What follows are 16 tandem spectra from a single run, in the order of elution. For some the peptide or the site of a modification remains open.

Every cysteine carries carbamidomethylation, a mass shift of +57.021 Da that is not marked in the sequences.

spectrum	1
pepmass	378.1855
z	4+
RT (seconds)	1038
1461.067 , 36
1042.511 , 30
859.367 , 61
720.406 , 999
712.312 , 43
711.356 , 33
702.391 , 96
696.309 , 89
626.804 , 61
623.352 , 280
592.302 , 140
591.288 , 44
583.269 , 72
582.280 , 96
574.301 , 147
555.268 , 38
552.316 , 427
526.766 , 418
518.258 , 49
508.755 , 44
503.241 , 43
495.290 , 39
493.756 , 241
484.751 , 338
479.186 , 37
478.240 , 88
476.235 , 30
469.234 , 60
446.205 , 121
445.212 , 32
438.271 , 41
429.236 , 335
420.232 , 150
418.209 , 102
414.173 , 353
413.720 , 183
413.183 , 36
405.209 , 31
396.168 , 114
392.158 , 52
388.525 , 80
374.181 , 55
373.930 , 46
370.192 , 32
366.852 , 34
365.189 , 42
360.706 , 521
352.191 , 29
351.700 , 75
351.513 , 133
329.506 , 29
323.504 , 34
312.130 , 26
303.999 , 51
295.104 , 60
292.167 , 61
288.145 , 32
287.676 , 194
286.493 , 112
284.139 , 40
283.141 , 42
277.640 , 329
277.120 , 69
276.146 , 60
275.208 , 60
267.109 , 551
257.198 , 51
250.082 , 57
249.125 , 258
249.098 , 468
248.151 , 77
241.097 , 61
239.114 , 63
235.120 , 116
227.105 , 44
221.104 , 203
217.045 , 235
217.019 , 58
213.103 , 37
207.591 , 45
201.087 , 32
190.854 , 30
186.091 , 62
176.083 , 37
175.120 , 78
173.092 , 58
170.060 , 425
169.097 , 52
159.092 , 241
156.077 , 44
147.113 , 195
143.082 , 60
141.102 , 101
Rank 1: WAAEPEHDDRKR
Confidence: very strong
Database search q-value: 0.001
From protein: Cytochrome c1, heme protein, mitochondrial (cyc1, Q3B7R0)
Measured neutral mass: 1508.713 Da
Peak annotations:
ion	m/z
y1+	175.120
y4++	287.676
y6++	413.720
y6+++	276.146
y7++	478.240
y8++	526.766
y8+++	351.513
y9++	591.288
y10++	626.804
y10+++	418.209
y6-NH3++	405.209
y7-H2O++	469.234
y8-NH3++	518.258
y9-H2O++	582.280
precursor-NH3++++	373.930
imm W	159.092
precursor-NH3++++ isotope	374.181
Probable second peptide in the scan: FEHPAGGYKK, charge 3, m/z 378.53; its peaks: y1+ 147.113, y2+ 275.208, b2+ 277.120, y3+ 438.271, y4+ 495.290, y5+ 552.316, y6+ 623.352, b7+ 696.309, y7+ 720.406

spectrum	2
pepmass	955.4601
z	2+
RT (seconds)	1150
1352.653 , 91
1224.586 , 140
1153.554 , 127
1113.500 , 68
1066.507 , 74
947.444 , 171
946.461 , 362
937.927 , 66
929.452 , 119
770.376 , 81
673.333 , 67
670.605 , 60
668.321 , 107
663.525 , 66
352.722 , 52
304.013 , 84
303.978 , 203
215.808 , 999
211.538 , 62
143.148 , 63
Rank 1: ELESVQASHQQQNQQR
Confidence: strong
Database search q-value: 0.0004
From protein: Sarcolemma associated protein (slmapb, Q7ZVP6)
Measured neutral mass: 1908.906 Da
Peak annotations:
ion	m/z
y5+	673.333
y7+	929.452
y8+	1066.507
y9+	1153.554
y10+	1224.586
y11+	1352.653
b6-H2O+	668.321
precursor-H2O++	946.461

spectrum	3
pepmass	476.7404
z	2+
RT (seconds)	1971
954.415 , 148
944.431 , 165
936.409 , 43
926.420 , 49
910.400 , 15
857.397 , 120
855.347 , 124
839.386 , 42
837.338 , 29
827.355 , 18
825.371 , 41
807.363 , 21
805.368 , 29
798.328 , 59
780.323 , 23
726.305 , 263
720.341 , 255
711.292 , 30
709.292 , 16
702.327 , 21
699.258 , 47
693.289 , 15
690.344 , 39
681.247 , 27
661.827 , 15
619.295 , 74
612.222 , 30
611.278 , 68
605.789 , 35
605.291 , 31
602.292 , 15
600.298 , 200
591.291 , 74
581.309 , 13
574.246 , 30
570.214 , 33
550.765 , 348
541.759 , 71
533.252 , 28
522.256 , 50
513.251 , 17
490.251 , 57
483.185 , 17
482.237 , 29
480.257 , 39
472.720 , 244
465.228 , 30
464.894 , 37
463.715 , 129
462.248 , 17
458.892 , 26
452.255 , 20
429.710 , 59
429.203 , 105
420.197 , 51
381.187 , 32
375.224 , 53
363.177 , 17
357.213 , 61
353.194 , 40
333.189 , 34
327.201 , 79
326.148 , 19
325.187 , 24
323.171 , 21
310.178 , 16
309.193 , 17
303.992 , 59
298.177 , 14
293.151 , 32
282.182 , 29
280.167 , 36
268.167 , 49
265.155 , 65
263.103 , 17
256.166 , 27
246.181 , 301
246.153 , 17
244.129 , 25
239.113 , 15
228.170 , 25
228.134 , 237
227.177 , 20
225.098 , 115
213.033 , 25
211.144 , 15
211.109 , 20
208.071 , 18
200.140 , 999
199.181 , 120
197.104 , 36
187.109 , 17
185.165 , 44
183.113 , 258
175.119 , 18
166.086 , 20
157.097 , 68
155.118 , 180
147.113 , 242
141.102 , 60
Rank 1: LIDYDSAR
Confidence: strong
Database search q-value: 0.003
From protein: Amphiphysin isoform X1 (amph, A0A8M3AXC2)
Measured neutral mass: 951.466 Da
Peak annotations:
ion	m/z
y1+	175.119
y2+	246.153
y3+	333.189
y5+	611.278
y6+	726.305
y7+	839.386
y7++	420.197
b2+	227.177
b5-H2O+	602.292
a2+	199.181

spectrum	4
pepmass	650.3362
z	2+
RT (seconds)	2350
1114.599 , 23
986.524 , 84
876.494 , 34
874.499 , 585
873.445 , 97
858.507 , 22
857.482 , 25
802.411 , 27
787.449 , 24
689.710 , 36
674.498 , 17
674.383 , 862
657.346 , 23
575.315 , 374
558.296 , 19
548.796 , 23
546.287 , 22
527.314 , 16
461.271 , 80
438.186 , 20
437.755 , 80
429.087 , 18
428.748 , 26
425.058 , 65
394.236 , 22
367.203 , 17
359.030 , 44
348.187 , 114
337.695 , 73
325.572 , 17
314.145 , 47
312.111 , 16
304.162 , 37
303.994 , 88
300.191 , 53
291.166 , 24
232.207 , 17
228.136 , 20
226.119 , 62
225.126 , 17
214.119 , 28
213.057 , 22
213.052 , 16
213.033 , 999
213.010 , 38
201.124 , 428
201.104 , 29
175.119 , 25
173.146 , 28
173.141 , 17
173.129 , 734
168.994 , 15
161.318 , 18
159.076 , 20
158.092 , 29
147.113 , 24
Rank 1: NAQLAQQLEER
Confidence: strong
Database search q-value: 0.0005
From protein: Mitochondrial inner membrane protein OXA1L (oxa1l, F1QFT8)
Measured neutral mass: 1298.658 Da
Peak annotations:
ion	m/z
y1+	175.119
y2+	304.162
y4+	546.287
y6+	802.411
y7+	873.445
y8+	986.524
y9+	1114.599
b3+	314.145
y9-H2O++	548.796
a2+	158.092

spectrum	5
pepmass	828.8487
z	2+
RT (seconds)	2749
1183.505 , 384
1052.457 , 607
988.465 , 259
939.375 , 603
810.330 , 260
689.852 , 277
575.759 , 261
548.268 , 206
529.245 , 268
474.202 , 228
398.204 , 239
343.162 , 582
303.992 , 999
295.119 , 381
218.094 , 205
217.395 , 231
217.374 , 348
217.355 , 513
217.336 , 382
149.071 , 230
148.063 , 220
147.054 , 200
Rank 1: LDNMMIEM[+15.9949]DGTENK
Confidence: strong
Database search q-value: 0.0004
From protein: phosphopyruvate hydratase (eno2, Q6GQM9)
Measured neutral mass: 1655.683 Da
Peak annotations:
ion	m/z
y5+	548.268
y7+	810.330
y8+	939.375
y9+	1052.457
y10+	1183.505
b3+	343.162
b4+	474.202
y9-CH4SO+	988.465

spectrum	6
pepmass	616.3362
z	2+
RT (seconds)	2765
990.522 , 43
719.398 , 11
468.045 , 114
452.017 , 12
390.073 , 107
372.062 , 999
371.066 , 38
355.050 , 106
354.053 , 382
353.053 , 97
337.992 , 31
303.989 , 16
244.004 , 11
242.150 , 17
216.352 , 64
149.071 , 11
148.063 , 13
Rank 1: LQAAELSSSGLR
Confidence: weak
Measured neutral mass: 1230.658 Da
Peak annotations:
ion	m/z
y7+	719.398
y10+	990.522
b2+	242.150

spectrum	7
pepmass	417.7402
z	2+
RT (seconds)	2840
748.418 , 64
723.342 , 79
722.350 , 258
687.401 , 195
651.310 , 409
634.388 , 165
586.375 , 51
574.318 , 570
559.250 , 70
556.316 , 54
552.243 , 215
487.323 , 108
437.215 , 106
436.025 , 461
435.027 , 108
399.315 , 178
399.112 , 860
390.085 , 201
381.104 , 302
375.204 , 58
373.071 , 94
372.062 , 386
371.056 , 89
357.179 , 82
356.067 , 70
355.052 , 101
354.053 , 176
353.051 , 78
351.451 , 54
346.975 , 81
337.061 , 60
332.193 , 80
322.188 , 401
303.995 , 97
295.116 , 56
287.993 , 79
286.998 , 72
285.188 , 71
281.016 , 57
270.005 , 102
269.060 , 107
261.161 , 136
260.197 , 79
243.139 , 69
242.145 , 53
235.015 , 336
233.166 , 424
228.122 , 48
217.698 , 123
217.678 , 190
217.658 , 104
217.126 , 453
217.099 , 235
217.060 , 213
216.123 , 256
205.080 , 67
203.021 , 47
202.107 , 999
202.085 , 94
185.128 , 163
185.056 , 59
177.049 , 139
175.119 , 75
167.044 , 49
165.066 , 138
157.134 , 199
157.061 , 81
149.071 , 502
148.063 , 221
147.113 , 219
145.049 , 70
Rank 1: FLLENAK
Confidence: weak
Measured neutral mass: 833.466 Da
Peak annotations:
ion	m/z
y1+	147.113
y3+	332.193
y5+	574.318
y6+	687.401
b2+	261.161
y5-H2O+	556.316
a2+	233.166
Probable second peptide in the scan: LAVDDFR, charge 2, m/z 418.22; its peaks: y1+ 175.119, b2+ 185.128, y2+ 322.188, y3+ 437.215, y4+ 552.243, y5+ 651.310, y6+ 722.350

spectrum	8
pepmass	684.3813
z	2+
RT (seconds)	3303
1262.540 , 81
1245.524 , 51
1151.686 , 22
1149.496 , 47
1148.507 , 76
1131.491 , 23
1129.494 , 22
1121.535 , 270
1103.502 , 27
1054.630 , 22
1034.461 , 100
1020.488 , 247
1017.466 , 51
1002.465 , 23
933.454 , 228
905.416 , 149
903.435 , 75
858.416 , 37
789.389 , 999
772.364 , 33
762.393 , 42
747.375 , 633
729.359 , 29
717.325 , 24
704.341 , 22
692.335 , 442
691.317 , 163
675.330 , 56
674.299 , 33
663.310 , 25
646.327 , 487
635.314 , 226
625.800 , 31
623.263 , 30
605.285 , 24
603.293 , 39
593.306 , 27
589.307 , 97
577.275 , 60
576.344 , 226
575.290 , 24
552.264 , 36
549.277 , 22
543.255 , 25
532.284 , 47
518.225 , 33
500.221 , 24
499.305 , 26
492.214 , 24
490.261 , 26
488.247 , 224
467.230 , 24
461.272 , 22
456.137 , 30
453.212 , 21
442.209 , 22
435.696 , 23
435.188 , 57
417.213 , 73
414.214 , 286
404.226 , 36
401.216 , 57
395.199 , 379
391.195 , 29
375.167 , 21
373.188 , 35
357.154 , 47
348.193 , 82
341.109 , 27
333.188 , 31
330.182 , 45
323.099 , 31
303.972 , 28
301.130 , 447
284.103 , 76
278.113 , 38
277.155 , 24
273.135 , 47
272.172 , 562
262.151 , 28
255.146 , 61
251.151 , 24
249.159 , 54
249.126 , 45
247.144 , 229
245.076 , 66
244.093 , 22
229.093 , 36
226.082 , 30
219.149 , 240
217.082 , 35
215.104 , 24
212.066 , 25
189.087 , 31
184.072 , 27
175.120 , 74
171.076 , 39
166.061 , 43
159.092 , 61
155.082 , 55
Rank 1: SEPGPVQIVTVNK
Confidence: strong
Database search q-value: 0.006
From protein: Atlastin-3 isoform X1 (atl3, A0AC58H670)
Measured neutral mass: 1366.748 Da
Peak annotations:
ion	m/z
y4+	461.272
y9++	499.305
y10+	1054.630
y11+	1151.686
y11++	576.344
b2+	217.082
a2+	189.087
Probable second peptide in the scan: YHIYNVDENNPGFSEPR, charge 3, m/z 684.31; its peaks: y1+ 175.120, y2+ 272.172, b2+ 301.130, y3+ 401.216, b3+ 414.214, y4+ 488.247, b4+ 577.275, y5+ 635.314, b5+ 691.317, y6+ 692.335, y7+ 789.389, y8+ 903.435, b7+ 905.416, b8+ 1034.461, b9+ 1148.507, b10+ 1262.540

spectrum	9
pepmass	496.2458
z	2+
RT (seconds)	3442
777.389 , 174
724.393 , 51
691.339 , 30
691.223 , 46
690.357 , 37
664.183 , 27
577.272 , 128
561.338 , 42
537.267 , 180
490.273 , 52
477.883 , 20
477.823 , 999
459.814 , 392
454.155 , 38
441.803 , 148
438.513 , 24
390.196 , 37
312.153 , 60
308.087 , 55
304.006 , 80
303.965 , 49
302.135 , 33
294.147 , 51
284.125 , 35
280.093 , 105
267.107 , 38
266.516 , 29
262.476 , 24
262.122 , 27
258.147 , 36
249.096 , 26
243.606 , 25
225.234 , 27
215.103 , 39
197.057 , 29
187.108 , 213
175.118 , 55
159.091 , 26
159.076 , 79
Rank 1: DVSLWSER
Confidence: strong
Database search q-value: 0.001
From protein: Biphenyl hydrolase like (bphl, A0A0G2KLD8)
Measured neutral mass: 990.477 Da
Peak annotations:
ion	m/z
y1+	175.118
y4+	577.272
y5+	690.357
y6+	777.389
b2+	215.103
b3+	302.135
b3-H2O+	284.125
a2+	187.108
imm W	159.091

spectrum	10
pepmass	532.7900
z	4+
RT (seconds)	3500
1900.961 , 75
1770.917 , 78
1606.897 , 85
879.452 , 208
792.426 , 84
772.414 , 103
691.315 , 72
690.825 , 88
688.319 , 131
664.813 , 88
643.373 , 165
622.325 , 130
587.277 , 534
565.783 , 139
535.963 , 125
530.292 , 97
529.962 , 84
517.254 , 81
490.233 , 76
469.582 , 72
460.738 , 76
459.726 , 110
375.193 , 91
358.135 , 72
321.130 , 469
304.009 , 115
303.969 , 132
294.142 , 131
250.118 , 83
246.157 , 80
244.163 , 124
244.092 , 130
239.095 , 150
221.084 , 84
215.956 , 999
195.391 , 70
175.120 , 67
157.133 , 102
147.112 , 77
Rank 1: TEHVREPSPPILEGTLQPK
Confidence: strong
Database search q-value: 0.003
From protein: Neural cell adhesion molecule 1b isoform X7 (ncam1b, A0A8M2B3H7)
Measured neutral mass: 2127.131 Da
Peak annotations:
ion	m/z
y1+	147.112
y2+	244.163
y6+	643.373
y7+	772.414
b9++	517.254
b10++	565.783
b11++	622.325
b8-H2O++	459.726

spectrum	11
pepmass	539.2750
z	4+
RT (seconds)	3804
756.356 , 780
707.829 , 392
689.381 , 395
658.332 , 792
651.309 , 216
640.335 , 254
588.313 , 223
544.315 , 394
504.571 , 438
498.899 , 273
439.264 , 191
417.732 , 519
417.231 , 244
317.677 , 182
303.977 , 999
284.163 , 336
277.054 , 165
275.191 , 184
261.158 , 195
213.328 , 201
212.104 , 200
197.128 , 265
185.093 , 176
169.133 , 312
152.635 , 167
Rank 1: FLSPVVPNYENVHPNYHK
Confidence: strong
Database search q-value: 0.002
From protein: Eukaryotic translation initiation factor 3 subunit L (eif3l, Q7T2A5)
Measured neutral mass: 2153.071 Da
Peak annotations:
ion	m/z
y5+	658.332
y11++	707.829
y12++	756.356
y12+++	504.571
b2+	261.158
b5+	544.315
internal-SPV	284.163

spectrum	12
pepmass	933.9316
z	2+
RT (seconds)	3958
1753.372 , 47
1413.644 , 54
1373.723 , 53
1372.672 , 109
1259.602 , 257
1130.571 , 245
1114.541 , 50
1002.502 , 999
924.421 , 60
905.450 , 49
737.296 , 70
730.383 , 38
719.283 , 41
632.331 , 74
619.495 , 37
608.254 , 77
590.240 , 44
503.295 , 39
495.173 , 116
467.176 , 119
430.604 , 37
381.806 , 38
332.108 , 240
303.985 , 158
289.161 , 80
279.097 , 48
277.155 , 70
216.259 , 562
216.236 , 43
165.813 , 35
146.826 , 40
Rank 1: TDDYLEQPCLETINR
Confidence: very strong
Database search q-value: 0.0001
From protein: Rab GDP dissociation inhibitor (gdi1, A2AR68)
Measured neutral mass: 1865.849 Da
Peak annotations:
ion	m/z
y2+	289.161
y4+	503.295
y5+	632.331
y7+	905.450
y8+	1002.502
y9+	1130.571
y10+	1259.602
y11+	1372.672
b3+	332.108
b4+	495.173
b5+	608.254
b6+	737.296
b5-H2O+	590.240
b6-H2O+	719.283
a4+	467.176
internal-YL	277.155
internal-DY	279.097

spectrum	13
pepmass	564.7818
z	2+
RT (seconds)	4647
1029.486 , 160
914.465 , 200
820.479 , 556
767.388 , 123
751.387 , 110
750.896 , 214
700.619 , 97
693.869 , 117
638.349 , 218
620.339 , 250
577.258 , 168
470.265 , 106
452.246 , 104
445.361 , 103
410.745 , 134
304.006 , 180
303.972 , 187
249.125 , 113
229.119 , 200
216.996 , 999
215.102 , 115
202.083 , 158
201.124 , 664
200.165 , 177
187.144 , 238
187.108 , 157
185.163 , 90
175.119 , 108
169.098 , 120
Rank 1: VDFESVFGTK
Confidence: very strong
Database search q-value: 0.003
From protein: Phosphatidylinositol-binding clathrin assembly protein (picalmb, A0A8M6Z9M1)
Measured neutral mass: 1127.549 Da
Peak annotations:
ion	m/z
y4+	452.246
y6+	638.349
y7+	767.388
y8+	914.465
y9+	1029.486
b2+	215.102
y6-H2O+	620.339
a2+	187.108

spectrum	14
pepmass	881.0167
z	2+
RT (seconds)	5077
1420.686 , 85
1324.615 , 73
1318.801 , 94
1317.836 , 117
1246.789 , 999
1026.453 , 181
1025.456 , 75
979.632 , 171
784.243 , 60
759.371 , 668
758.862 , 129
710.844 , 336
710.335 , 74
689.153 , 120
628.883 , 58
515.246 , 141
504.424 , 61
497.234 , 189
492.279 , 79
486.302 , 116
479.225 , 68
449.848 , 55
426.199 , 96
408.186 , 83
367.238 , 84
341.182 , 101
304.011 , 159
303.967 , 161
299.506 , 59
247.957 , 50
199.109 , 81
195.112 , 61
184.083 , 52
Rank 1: SSPTAAPAVVPVVVPITR
Confidence: weak
Measured neutral mass: 1760.019 Da
Peak annotations:
ion	m/z
y4+	486.302
y9+	979.632
y12+	1246.789
y13+	1317.836
b6+	515.246
b5-H2O+	426.199
b6-H2O+	497.234
internal-PTAA	341.182

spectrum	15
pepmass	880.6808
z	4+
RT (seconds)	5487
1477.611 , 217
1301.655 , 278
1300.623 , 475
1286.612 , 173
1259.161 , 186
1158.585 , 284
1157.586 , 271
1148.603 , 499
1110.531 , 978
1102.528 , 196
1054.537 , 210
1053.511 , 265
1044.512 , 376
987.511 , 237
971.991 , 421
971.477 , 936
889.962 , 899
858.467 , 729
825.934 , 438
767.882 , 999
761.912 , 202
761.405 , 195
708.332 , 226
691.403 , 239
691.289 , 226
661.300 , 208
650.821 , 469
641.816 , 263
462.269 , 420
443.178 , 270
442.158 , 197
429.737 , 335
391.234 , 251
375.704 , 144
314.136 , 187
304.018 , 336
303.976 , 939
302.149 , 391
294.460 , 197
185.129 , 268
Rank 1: RIEVEEALAHPYLEQYYDPTDEPVAEAPFK
Confidence: strong
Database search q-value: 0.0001
From protein: Mitogen-activated protein kinase (mapk1, Q7ZW72)
Measured neutral mass: 3518.694 Da
Peak annotations:
ion	m/z
y3+	391.234
y4+	462.269
y7+	761.405
y8+	858.467
y8++	429.737
y9+	987.511
y10+	1102.528
y12+	1300.623
y12++	650.821
y13++	708.332
b10+	1148.603
b14++	825.934
b15++	889.962
b16++	971.477
b18++	1110.531
y12-H2O++	641.816
b17-NH3++	1044.512
internal-AL	185.129
internal-DPT	314.136
internal-YYD	442.158
internal-PTDE	443.178

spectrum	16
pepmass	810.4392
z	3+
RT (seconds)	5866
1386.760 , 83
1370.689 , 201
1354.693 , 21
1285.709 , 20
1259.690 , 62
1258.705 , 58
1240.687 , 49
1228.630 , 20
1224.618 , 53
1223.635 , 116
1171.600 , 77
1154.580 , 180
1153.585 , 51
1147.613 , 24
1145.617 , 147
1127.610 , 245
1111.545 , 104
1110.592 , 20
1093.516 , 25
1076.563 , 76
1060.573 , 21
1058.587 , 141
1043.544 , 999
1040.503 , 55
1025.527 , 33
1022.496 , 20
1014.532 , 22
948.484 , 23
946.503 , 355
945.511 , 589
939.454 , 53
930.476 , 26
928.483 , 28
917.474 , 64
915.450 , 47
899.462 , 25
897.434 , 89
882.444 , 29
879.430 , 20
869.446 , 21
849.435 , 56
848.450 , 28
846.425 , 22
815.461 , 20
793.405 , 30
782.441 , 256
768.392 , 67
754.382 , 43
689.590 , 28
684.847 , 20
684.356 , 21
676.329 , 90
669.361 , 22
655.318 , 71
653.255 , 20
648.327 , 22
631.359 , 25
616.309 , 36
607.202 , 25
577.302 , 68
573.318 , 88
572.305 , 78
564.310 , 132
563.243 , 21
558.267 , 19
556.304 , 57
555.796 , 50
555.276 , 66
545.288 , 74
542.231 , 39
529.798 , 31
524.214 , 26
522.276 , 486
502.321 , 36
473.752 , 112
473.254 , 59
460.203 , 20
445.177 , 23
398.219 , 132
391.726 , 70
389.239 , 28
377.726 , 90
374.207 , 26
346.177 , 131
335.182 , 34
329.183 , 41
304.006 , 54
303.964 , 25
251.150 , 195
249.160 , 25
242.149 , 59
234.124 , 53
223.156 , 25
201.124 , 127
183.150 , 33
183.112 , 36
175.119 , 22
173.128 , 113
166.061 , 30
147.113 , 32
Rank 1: KTDLNPIYISIQPPSMEILEK
Confidence: very strong
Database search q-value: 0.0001
From protein: Guanylate kinase (guk1b, A0AB32U008)
Measured neutral mass: 2428.296 Da
Peak annotations:
ion	m/z
y1+	147.113
y3+	389.239
y4+	502.321
y5+	631.359
y7+	849.435
y8+	946.503
y8++	473.752
y9+	1043.544
y9++	522.276
y10+	1171.600
b5+	572.305
b6+	669.361
b6++	335.182
b7+	782.441
b7++	391.726
b8+	945.511
b8++	473.254
b9+	1058.587
b9++	529.798
b10+	1145.617
b10++	573.318
b11+	1258.705
b12+	1386.760
y9-H2O+	1025.527
y10-H2O+	1153.585
y10-NH3+	1154.580
y10-H2O++	577.302
y12-NH3+	1354.693
b5-NH3+	555.276
b8-NH3+	928.483
b10-H2O+	1127.610
b10-H2O++	564.310
b11-H2O+	1240.687
internal-IS-CO	173.128
internal-IS-H2O	183.112
internal-IS	201.124
internal-IQ	242.149
internal-SIQ	329.183
internal-PIY	374.207
internal-PSME	445.177
internal-PPSME	542.231
Probable second peptide in the scan: VSCLGVTDDGM[+15.9949]AVATGSWDSFLK, charge 3, m/z 811.37; its peaks: b6+ 616.309, y8+ 939.454, y9+ 1040.503, y10+ 1111.545

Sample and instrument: Sample: Danio rerio. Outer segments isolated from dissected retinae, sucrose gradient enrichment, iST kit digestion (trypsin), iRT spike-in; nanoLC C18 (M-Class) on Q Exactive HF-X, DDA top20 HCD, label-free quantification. Sample details: material: photoreceptor outer segments (retina); genotype: bbs1 knockout; time: adult, 5 months; extract: sucrose gradient enriched outer segments. The proteins were cleaved with trypsin. Fragmentation by HCD.